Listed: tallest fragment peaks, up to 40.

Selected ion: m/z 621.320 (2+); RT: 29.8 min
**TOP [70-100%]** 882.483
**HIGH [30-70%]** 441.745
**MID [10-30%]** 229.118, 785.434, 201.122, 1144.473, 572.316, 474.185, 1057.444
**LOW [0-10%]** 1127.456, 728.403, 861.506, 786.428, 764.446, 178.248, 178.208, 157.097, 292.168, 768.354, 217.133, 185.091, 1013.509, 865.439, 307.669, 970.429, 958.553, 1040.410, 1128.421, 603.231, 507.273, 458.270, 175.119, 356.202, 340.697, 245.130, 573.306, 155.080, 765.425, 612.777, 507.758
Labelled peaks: 882.483 y9; 441.745 y9++; 229.118 b2; 785.434 y8; 201.122 a2; 572.316 y5; 728.403 y7; 157.097 GV internal; 185.091 SP internal; 1013.509 y10; 865.439 y9-NH3; 507.273 y10++; 458.270 y4; 175.119 y1; 245.130 LM internal; 155.080 PG internal
Sequence: DLMPGGVNSPVR (0.99)
Mods: none
Calculated mass: 1240.6234 Da
Protein match: Uncharacterized protein (I4F81_004826, A0ACC3BWI9)
Position in protein: 23-34
Residues the ladder does not order: D1-L2, G6-V7, S9-V11

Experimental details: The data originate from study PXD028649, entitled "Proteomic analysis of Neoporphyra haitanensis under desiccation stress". The material is from Pyropia haitanensis. Freeze-dried thalli lysed in SDT buffer, acetone-precipitated, trypsin-digested, desalted; peptides fractionated and analysed by nano-LC (Easy-nLC 1200, PepMap C18) MS/MS on an Orbitrap Fusion Lumos; label-free quantification. The sample: material: thalli; treatment: desiccation to 5% relative water content. Proteins were proteolysed with trypsin. Acquired on Orbitrap Fusion Lumos with HCD.